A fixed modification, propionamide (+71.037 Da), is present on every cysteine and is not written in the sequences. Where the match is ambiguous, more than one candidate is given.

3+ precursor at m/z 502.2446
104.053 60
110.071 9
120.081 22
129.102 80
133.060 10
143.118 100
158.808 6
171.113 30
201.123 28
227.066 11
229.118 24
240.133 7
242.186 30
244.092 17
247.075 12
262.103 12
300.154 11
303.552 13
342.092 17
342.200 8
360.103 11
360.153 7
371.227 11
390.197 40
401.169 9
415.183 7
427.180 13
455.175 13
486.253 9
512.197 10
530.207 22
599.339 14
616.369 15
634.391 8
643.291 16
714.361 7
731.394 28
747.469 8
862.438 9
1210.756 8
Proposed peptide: GIEDDLMDLLKEN - 0.99
Molecular formula: C63H105N15O25S
Matched intensity: 72%
Bonds covered: 10 of 12
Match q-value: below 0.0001
Source protein: Serine/threonine-protein phosphatase CPPED1 (CPPED1, Q58DC0)
Protein's organism: Bos taurus
Stretches of unproven order: G1-I2
Marked peaks: {"y1 +N": 133.060, "y2 +E": 262.103, "y3 +K": 390.197, "y5 +LL": 616.369, "y6 +D": 731.394, "y7 +M": 862.438, "b2 +GI": 171.113, "b3 +E": 300.154, "b4 +D": 415.183, "b5 +D": 530.207, "b6 +L": 643.291, "y2-H2O": 244.092, "y4-NH3": 486.253, "y5-NH3": 599.339, "y6-NH3": 714.361, "b5-H2O": 512.197, "a2": 143.118, "DL-CO internal": 201.123, "DL internal": 229.118, "LK internal": 242.186, "MD internal": 247.075, "EDD-H2O internal": 342.092, "DLL internal": 342.200, "EDD internal": 360.103, "LKE internal": 371.227, "imm. M": 104.053}

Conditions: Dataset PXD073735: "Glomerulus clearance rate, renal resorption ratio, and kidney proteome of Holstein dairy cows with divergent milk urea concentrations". Sample source (organism): Bos taurus. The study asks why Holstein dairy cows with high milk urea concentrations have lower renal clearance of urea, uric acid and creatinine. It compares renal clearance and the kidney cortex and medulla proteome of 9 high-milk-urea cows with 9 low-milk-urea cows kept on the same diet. Peptides were generated by digestion with trypsin. Instrument of acquisition: Q Exactive HF.